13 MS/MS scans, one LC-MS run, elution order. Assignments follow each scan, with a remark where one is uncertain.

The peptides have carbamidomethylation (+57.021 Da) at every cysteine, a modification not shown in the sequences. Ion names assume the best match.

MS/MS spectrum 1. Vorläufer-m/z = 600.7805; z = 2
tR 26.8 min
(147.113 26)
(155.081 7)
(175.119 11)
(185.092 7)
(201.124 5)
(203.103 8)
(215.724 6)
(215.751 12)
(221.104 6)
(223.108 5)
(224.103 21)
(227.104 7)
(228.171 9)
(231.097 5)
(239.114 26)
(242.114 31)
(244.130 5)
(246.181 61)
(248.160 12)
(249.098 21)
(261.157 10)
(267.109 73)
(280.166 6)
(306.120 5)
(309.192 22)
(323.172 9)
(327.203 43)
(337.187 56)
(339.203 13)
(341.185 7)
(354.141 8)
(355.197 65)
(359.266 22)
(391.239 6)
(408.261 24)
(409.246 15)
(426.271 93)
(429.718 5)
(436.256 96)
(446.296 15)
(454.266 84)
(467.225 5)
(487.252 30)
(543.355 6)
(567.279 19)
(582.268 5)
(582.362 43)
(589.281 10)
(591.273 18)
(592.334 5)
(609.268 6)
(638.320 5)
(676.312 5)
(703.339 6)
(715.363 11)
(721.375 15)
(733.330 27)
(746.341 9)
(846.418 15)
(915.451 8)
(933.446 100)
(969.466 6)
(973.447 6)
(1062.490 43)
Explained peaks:
933.446 → y9+
267.109 → b2+
355.197 → internal LGSP
1062.490 → y10+
242.114 → internal GSP
733.330 → y7+
239.114 → a2+
224.103 → internal GSP-H2O
249.098 → b2-H2O+
591.273 → prec-H2O++
846.418 → y8+
175.119 → y1+
589.281 → y5+
354.141 → b3+
467.225 → b4+
676.312 → y6+
First choice: HESLGSPMGER with an M+1 precursor (99%)
Share of listed intensity explained: 35%
Cleavages seen: 7 of 10

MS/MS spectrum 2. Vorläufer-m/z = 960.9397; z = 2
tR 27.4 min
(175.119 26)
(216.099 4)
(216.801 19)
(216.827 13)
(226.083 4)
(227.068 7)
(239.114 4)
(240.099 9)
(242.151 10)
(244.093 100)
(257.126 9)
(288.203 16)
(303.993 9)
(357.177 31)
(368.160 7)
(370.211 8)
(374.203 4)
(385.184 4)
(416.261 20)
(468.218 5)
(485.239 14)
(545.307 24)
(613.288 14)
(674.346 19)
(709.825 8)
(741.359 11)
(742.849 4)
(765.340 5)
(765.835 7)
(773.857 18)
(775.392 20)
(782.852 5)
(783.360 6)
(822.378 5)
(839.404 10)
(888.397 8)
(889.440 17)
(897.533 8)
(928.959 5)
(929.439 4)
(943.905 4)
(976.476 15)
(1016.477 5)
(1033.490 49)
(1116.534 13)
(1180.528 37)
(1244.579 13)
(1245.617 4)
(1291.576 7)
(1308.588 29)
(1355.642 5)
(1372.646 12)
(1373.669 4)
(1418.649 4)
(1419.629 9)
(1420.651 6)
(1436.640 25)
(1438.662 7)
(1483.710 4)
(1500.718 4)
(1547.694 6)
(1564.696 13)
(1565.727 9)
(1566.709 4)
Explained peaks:
244.093 → b2+
1033.490 → y9+
1180.528 → y10+
357.177 → b3+
1308.588 → y11+
175.119 → y1+
1436.640 → y12+
545.307 → y4+
416.261 → y3+
775.392 → y6+
674.346 → y5+
773.857 → y13-H2O++
889.440 → y7+
288.203 → y2+
976.476 → y8+
613.288 → b5+
485.239 → b4+
1116.534 → y10-CH4SO+
1244.579 → y11-CH4SO+
1564.696 → y13+
1372.646 → y12-CH4SO+
741.359 → b6+
242.151 → internal QI
839.404 → y14++
1419.629 → y12-NH3+
257.126 → internal QQ
370.211 → internal QIQ
888.397 → b7+
709.825 → y12-H2O++
227.068 → b2-NH3+
1291.576 → y11-NH3+
1547.694 → y13-NH3+
783.360 → y13++ M+1
782.852 → y13++
1016.477 → y9-NH3+
468.218 → b4-NH3+
385.184 → internal QQQ
1418.649 → y12-H2O+
226.083 → b2-H2O+
216.099 → a2+
First choice: DQIQQQM[Oxidation]GSNTEEQIR (99%)
Precursor error: +0.3 ppm
Share of listed intensity explained: 81%
Cleavages seen: 14 of 15
Specificity: one end was not made by the enzyme

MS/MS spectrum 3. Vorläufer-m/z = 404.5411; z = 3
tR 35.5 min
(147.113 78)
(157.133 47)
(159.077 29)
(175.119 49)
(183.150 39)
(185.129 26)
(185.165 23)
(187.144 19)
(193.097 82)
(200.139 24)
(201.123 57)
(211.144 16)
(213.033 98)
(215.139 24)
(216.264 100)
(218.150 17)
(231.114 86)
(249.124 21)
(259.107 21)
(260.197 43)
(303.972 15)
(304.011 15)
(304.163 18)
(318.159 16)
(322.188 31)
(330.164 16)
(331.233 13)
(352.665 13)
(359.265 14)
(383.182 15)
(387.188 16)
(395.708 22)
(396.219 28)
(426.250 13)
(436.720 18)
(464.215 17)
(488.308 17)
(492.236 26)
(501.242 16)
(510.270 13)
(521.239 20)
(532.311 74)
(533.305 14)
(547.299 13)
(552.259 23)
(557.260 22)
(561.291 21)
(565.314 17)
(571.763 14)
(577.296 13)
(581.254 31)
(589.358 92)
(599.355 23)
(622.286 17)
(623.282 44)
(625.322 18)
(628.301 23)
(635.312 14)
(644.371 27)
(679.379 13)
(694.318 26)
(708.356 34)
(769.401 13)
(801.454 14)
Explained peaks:
147.113 → y1+
183.150 → a2+
492.236 → y9-H2O++
436.720 → y8++
464.215 → y4+
211.144 → b2+
318.159 → b6++
501.242 → y9++
635.312 → b6+
577.296 → y5+
First choice: PLEGTHLMGEK (40%)

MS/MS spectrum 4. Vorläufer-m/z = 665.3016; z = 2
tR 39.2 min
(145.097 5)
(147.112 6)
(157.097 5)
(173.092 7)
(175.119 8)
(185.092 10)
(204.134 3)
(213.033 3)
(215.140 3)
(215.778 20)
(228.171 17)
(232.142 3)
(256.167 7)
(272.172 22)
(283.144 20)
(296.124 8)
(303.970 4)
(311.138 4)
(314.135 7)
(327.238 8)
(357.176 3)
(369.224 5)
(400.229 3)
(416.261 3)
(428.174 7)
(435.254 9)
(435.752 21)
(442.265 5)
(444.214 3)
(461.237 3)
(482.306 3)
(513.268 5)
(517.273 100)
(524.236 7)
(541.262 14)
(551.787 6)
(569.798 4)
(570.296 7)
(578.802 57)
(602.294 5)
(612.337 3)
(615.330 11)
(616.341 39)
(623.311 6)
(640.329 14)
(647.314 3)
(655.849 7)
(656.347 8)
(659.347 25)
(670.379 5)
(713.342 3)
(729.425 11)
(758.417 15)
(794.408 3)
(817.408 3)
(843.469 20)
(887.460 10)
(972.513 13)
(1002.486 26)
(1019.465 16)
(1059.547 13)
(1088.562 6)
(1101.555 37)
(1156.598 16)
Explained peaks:
283.144 → a2+
1019.465 → y9+
147.112 → y1+
311.138 → b2+
817.408 → y7+
461.237 → y4+
204.134 → y2+
444.214 → y4-NH3+
First choice: YFSDN[Deamidated]QLQEGK (35%); or YFSDNQ[Deamidated]LQEGK (15%)
The peaks do not settle the modification site.

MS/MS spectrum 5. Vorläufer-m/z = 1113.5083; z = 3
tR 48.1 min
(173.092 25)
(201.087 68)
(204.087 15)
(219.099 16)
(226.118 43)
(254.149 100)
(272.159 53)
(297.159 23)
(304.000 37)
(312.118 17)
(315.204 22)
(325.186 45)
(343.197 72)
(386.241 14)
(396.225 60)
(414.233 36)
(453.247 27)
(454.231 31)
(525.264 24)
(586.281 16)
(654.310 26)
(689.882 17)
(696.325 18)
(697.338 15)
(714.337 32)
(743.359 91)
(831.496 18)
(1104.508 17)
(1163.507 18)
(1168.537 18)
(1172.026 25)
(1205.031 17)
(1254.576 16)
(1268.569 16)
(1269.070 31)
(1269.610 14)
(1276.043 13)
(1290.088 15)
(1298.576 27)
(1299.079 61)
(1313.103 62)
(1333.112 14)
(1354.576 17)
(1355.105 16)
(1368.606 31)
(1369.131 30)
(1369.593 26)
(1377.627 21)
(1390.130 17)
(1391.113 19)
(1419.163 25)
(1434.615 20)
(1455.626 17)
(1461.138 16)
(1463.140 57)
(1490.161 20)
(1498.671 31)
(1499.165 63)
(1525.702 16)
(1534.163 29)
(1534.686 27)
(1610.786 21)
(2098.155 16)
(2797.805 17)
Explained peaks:
254.149 → b3-H2O+
743.359 → y7+
343.197 → b4+
201.087 → y2-H2O+
1499.165 → y29++ M+1
1313.103 → y25++
1299.079 → b26++ M+1
396.225 → b5-H2O+
1463.140 → y28++
272.159 → b3+
325.186 → b4-H2O+
226.118 → internal QP
414.233 → b5+
714.337 → b8+
1498.671 → y29++
454.231 → internal PQVE
1368.606 → y14-NH3+
1534.163 → y30++
453.247 → b6-H2O+
1298.576 → b26++
654.310 → internal PQVEAE
173.092 → b2+
525.264 → internal PQVEA
315.204 → a4+
1610.786 → y16+
1490.161 → y29-NH3++
1434.615 → y27++
1168.537 → b23-H2O++
696.325 → b8-H2O+
586.281 → b7+
219.099 → y2+
1290.088 → b26-NH3++
386.241 → a5+
First choice: ATVAAGDQPADAEMRDEPKN[Deamidated]DVAGGQPQVEAEA (60%); or ATVAAGDQPADAEMRDEPKNDVAGGQ[Deamidated]PQVEAEA (20%)
The peaks do not settle the modification site.

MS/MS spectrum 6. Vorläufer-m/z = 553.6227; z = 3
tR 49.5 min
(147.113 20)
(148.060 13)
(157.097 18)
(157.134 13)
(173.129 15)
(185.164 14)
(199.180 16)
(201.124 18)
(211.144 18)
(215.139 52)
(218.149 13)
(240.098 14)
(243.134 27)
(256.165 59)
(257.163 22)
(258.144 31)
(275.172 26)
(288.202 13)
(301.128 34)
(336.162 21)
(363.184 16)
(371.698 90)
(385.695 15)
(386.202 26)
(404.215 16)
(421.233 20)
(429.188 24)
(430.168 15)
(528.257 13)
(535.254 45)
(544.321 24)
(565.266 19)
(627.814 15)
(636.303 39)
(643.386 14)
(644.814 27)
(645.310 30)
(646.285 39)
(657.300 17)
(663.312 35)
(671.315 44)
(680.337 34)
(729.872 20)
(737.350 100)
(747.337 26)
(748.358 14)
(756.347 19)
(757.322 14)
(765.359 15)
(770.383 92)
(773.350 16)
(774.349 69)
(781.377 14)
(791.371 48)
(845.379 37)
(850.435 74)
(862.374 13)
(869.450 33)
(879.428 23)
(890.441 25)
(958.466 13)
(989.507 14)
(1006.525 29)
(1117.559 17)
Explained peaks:
636.303 → y12-NH3++
680.337 → y13++
645.310 → y12++ M+1
644.814 → y12++
747.337 → y6+
729.872 → y14++
201.124 → b2+
173.129 → a2+
862.374 → y7+
First choice: VTVAGLAGKDPVQ[Deamidated]CSR (55%)

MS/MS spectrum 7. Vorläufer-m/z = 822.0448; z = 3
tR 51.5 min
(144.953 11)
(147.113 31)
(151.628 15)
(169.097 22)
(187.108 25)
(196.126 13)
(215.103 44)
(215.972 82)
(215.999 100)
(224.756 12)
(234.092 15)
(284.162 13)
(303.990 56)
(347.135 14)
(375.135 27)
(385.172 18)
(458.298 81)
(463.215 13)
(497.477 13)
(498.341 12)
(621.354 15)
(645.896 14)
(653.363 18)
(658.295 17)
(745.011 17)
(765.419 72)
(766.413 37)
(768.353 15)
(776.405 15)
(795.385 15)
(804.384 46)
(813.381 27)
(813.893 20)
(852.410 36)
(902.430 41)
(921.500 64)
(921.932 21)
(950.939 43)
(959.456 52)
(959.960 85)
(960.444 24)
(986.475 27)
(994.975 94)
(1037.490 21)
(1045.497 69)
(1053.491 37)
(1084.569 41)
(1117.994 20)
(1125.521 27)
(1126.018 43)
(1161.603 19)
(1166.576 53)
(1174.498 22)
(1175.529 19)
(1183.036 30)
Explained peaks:
994.975 → y18++
959.960 → y17++ M+1
458.298 → y4+
765.419 → y7+
1045.497 → y19++
921.500 → y9+
959.456 → y17++
215.103 → b2+
1126.018 → y20++ M+1
950.939 → y17-NH3++
902.430 → y16++
1084.569 → y10+
147.113 → y1+
1183.036 → y21++
1125.521 → y20++
375.135 → b3+
986.475 → y18-NH3++
187.108 → a2+
1174.498 → y21-NH3++
621.354 → y5+
347.135 → a3+
First choice: VDCTANTN[Deamidated]TCNKYGVSGYPTLK (50%); or VDCTANTNTCN[Deamidated]KYGVSGYPTLK (35%); or VDCTAN[Deamidated]TNTCNKYGVSGYPTLK (5%)
The peaks do not settle the modification site.

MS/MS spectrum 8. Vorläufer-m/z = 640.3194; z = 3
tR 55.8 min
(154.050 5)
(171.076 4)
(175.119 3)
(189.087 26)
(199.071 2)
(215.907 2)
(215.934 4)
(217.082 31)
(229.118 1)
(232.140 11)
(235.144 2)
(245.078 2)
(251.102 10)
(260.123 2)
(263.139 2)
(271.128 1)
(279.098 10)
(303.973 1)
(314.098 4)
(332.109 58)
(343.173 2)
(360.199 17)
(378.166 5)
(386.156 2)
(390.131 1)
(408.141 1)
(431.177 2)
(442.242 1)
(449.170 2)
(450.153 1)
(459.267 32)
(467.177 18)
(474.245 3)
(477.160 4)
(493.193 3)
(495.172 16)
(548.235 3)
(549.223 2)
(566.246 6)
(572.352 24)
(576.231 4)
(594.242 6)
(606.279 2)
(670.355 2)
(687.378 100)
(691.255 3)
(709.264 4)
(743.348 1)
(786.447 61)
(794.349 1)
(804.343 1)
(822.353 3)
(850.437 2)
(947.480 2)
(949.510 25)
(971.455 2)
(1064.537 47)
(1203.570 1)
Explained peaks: no ion series assigned
First choice: unknown

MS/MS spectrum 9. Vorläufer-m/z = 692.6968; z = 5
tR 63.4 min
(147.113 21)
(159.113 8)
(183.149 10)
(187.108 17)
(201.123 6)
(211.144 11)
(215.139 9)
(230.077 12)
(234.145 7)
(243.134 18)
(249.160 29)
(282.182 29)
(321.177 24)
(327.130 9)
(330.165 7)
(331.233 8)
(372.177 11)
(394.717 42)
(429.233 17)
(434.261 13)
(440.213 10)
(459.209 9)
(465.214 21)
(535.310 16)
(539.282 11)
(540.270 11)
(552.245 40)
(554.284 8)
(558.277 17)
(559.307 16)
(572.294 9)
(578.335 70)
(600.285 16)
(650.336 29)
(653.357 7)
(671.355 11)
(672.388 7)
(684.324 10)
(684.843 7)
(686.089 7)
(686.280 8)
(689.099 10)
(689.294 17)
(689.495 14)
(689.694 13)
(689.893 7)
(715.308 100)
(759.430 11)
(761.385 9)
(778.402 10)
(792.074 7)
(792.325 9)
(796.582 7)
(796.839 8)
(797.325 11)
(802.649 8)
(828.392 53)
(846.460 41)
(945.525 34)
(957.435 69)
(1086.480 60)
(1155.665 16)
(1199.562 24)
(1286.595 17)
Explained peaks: no ion series assigned
First choice: unidentified

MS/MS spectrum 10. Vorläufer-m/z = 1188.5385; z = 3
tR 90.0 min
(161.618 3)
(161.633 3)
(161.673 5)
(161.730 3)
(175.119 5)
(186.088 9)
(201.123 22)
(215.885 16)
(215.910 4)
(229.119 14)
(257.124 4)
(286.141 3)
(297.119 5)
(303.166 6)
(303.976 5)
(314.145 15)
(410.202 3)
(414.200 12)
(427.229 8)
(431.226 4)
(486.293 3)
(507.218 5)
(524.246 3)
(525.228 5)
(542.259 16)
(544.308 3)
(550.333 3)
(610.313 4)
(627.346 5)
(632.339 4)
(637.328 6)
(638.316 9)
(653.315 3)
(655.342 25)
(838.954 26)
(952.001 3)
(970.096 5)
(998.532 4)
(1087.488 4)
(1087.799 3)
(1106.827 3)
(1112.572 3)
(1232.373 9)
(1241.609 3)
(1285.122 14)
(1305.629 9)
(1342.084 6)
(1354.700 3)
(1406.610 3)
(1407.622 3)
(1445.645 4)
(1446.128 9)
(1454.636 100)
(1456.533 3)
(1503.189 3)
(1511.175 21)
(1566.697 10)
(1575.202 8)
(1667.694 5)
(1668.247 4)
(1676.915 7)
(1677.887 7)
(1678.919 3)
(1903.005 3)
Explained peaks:
838.954 → y14++
427.229 → b4+
1676.915 → y14+
175.119 → y1+
998.532 → y8+
952.001 → y16++
1903.005 → y16+
1354.700 → y11+
1241.609 → y10+
1112.572 → y9+
550.333 → y4+
410.202 → b4-NH3+
First choice: IGQQLPECEEDDSCPEPPKIENGYVEYLVR (90%)
Precursor error: -8.3 ppm
Share of listed intensity explained: 13%
Cleavages seen: 9 of 29
Specificity: one end was not made by the enzyme

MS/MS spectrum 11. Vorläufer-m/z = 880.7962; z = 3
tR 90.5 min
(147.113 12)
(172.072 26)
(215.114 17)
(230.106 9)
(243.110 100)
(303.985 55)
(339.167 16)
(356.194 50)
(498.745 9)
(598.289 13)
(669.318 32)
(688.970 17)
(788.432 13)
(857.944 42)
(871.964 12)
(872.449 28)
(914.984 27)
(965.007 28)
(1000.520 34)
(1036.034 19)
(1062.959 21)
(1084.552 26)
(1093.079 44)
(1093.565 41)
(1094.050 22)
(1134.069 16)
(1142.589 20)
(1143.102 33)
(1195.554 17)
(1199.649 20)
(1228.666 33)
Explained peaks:
243.110 → b3+
356.194 → b4+
857.944 → y16++
1093.565 → y21++
1000.520 → y19++
1143.102 → y22++
1228.666 → y11+
669.318 → y6+
965.007 → y18++
1084.552 → y21-H2O++
172.072 → b2+
1199.649 → y23++
1036.034 → y20++
215.114 → a3+
339.167 → b4-NH3+
1134.069 → y22-H2O++
598.289 → y5+
147.113 → y1+
First choice: NGALVN[Deamidated]AATLGAQETPLHLVASYNSK (70%); or NGALVNAATLGAQETPLHLVASYNSK with an M+1 precursor (20%)
Deamidation and a 13C precursor both add about 1 Da.

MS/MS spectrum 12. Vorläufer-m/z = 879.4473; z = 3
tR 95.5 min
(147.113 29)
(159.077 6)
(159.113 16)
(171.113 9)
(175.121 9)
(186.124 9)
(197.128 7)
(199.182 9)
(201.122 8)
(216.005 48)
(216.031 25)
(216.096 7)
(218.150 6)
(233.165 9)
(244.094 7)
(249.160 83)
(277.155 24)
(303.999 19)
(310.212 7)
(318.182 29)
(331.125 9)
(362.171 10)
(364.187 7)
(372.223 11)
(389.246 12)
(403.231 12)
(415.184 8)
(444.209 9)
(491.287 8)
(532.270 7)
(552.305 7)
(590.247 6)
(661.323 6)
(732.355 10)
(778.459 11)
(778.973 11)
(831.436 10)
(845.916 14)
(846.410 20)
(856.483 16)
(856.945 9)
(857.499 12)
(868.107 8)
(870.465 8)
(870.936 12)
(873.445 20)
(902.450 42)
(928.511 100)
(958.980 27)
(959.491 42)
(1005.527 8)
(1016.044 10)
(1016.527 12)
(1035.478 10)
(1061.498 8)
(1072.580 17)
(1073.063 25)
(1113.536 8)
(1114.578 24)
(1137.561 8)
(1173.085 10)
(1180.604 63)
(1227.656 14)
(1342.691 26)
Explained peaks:
928.511 → b8-H2O+
249.160 → a2+
1180.604 → y21++
902.450 → y16++
147.113 → y1+
1342.691 → y12-NH3+
277.155 → b2+
873.445 → prec-H2O+++
845.916 → y15++
403.231 → y4+
171.113 → internal LG
444.209 → internal ISEN
331.125 → internal SEN
415.184 → internal DELG
201.122 → y2-NH3+
364.187 → b3+
216.096 → internal EN-CO
244.094 → internal EN
590.247 → b5-NH3+
218.150 → y2+
First choice: YISENLIIN[Deamidated]TDELGRDCLINAAK (70%)

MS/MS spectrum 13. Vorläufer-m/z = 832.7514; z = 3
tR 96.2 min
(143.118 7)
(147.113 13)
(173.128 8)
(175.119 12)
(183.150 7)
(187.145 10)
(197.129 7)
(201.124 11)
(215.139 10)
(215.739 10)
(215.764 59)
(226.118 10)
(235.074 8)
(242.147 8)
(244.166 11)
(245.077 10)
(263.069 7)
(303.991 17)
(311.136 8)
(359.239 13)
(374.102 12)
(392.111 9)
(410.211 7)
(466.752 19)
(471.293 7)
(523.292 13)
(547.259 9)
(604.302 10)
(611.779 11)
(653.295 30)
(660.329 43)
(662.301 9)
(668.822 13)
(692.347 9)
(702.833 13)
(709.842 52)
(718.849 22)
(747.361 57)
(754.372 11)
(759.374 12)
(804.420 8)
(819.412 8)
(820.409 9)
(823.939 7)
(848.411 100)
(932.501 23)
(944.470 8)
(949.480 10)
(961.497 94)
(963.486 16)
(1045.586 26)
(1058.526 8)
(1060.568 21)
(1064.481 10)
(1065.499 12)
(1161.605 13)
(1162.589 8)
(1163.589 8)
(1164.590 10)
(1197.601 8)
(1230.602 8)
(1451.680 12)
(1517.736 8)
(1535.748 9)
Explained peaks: no ion series assigned
First choice: no reliable match

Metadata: Sampled organism(s): Bos taurus. Testis tissue homogenized, digested with PreOmics iST kit; label-free DDA on Q Exactive HF-X with M-Class UPLC, C18 column, 85 min gradient. Recorded for this sample: material: testes parenchyma. The protease used was trypsin. Fragmentation by HCD.